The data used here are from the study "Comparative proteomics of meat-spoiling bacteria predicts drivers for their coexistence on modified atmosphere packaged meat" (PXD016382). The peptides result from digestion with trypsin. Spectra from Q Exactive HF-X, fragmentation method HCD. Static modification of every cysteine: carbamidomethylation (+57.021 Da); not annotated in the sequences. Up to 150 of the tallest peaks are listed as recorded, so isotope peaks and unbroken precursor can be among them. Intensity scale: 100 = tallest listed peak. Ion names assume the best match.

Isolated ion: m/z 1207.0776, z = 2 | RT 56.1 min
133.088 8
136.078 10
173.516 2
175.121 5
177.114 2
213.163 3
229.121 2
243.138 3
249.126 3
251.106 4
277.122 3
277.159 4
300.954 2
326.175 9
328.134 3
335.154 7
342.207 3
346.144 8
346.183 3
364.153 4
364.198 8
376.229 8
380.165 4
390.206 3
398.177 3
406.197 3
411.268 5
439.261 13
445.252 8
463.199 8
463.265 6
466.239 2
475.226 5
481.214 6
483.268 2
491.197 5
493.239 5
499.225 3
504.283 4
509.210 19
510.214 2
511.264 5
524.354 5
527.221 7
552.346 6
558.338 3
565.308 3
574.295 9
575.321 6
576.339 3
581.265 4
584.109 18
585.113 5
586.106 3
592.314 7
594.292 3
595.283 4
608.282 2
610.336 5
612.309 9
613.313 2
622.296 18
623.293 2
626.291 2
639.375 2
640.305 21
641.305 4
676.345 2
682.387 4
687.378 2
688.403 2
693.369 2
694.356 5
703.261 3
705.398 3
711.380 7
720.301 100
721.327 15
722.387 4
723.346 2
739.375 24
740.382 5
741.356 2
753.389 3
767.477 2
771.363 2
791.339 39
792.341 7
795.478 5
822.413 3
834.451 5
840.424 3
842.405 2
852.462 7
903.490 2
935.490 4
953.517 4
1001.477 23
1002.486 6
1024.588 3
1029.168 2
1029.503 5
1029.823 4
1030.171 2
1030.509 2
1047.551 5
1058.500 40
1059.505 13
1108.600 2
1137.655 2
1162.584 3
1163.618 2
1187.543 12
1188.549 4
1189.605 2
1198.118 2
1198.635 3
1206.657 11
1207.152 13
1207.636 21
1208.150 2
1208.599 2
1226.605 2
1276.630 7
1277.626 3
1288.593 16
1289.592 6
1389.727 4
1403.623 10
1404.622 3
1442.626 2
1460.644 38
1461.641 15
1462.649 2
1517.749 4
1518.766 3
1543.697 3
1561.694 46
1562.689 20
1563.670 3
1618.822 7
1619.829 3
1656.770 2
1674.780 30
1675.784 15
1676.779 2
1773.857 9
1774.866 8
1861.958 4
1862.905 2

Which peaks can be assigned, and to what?
y6 at 720.301, y15 at 1561.694, y10 at 1058.500, y7 at 791.339, y14 at 1460.644, y16 at 1674.780, b6 at 739.375, y9 at 1001.477, b5 at 640.305, y15 M+1 at 1562.689, b4-H2O at 509.210, b5-H2O at 622.296, y12 at 1288.593, y14 M+1 at 1461.641, y16 M+1 at 1675.784, y10 M+1 at 1059.505, y11 at 1187.543, y13 at 1403.623, imm. Y at 136.078, a5 at 612.309, y17 at 1773.857, b3-H2O at 346.144, int(YLV) at 376.229, y17 M+1 at 1774.866, b7 at 852.462, y2 at 335.154, b4 at 527.221, y7 M+1 at 792.341, a6 at 711.380, y12 M+1 at 1289.592, y9 M+1 at 1002.486, int(SYLV) at 463.265, b6 M+1 at 740.382, int(FSYL) at 511.264, b7-H2O at 834.451, y1 at 175.121, int(SY) at 251.106, b8-H2O at 935.490, b8 at 953.517, b5 M+1 at 641.305, int(YL) at 277.159, int(FSY-H2O) at 380.165, b3 at 364.153, y11 M+1 at 1188.549, b2 at 277.122, a4 at 499.225, y13 M+1 at 1404.622, int(FSY) at 398.177, a2 at 249.126, int(LV) at 213.163, y14-H2O at 1442.626, b5-H2O M+1 at 623.293, b11 at 1226.605, y14 M+2 at 1462.649, b4-H2O M+1 at 510.214, y16-H2O at 1656.770, y16 M+2 at 1676.779, a5 M+1 at 613.313

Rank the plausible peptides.
EFSYLVITGDTEGPIAPCGACR
Confidence: very strong, 99%

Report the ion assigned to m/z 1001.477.
The peak at m/z 1001.477 belongs to y9, i.e. the last 9 residues (PIAPCGACR), charge 1+.

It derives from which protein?
Cytidine deaminase (MX635_05570, A0AAW8R7V9, Carnobacterium divergens), residues 57 to 78 (other genes whose proteins hold it: 1).

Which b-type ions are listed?
b2, b3, b4, b5, b6, b7, b8 and b11.

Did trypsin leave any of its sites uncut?
No missed cleavages.